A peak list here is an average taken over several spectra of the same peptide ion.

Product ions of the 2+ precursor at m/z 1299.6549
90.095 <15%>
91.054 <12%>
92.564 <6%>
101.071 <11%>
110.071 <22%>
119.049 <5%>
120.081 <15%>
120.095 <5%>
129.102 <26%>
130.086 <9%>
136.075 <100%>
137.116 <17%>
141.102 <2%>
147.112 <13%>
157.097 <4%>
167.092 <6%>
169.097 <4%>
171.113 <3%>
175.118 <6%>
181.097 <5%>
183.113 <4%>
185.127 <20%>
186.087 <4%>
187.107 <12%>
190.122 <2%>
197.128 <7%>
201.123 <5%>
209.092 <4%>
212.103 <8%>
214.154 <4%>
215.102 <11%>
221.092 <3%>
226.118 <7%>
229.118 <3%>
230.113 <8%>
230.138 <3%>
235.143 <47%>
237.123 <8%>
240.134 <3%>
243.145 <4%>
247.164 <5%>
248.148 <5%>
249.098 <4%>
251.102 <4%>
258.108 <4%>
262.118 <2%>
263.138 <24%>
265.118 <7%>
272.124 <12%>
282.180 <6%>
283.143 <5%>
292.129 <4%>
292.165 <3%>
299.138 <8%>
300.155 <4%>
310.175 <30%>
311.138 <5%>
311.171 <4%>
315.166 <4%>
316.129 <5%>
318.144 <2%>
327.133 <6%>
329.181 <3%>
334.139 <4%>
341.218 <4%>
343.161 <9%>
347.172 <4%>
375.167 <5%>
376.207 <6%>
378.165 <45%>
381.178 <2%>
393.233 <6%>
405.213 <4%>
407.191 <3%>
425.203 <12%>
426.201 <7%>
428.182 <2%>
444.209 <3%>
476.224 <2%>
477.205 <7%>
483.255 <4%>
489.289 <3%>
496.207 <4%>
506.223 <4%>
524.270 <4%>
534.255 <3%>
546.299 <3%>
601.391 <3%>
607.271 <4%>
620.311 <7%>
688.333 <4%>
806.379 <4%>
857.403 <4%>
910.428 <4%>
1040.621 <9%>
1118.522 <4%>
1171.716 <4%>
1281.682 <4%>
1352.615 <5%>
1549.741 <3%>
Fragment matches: 185.13 (y1 +R[+10.0083]) | 282.18 (y2 +P) | 483.26 (y4 +NS) | 620.31 (y5 +H) | 806.38 (y7 +GE) | 1118.52 (y11) | 1352.62 (y13 +SF) | 393.23 (b3 +QK[+8.0142]Q) | 247.16 (b2-18) | 248.15 (b2-17) | 376.21 (b3-17) | 489.29 (b4-17) | 601.39 (b5-18) | 101.07 (a1) | 110.07 (imm H) | 120.08 (imm F)
Best match: QK[+8.0142]QLLQELQESFGGPTGEHNSPR[+10.0083] [90%]
Modified residues: a heavy SILAC label on K2 and a heavy SILAC label on R23; Calculated mass: 2597.2953 Da; Matched intensity: 15%; Bonds covered: 8 of 22; Protein: Chaperone protein DnaJ (dnaJ, P08622); Location: 337-359; Taxon: Escherichia coli

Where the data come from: Sample origin: Escherichia coli. Ion dissociation was performed by HCD.